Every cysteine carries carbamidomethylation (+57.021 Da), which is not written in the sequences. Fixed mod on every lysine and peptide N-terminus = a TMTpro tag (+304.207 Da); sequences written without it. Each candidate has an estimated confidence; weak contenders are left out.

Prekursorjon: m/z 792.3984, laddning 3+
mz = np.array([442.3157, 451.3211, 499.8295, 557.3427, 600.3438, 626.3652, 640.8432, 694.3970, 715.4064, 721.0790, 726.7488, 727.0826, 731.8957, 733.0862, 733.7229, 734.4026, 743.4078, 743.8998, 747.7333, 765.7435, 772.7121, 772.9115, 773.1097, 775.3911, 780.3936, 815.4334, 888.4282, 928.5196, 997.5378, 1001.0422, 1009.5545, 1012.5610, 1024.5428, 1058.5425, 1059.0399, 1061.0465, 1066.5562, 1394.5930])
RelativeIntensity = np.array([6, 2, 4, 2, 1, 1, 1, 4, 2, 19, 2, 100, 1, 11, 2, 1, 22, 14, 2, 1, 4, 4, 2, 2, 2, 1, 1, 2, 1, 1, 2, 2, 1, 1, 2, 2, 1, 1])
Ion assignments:
y2 2+ 442.3157
y3 2+ 499.8295
y1 451.3211
b6 928.5196
y4 2+ 557.3427
y7-H3PO4 2+ 731.8957
b10-H3PO4 1394.5930
b7-H3PO4 997.5378
b5 815.4334
b3 600.3438
y9 2+ 888.4282
y5 2+ 640.8432
What it could be:
1) GTHTNIS[Phospho]S[Phospho]DDKK [strong]
PTMs: phosphorylation on S7 and phosphorylation on S8 | Molecular formula: C76[13C]21H164N20[15N]6O37P2 | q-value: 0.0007 | Observed mass: 2374.173 Da | Residues whose order the peaks leave open: G1-H3, T4-N5

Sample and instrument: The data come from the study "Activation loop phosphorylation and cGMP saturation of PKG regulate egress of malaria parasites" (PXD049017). The sample derives from Plasmodium falciparum 3D7. The proteins were cleaved with trypsin. How were the spectra acquired? On Orbitrap Eclipse, using CID.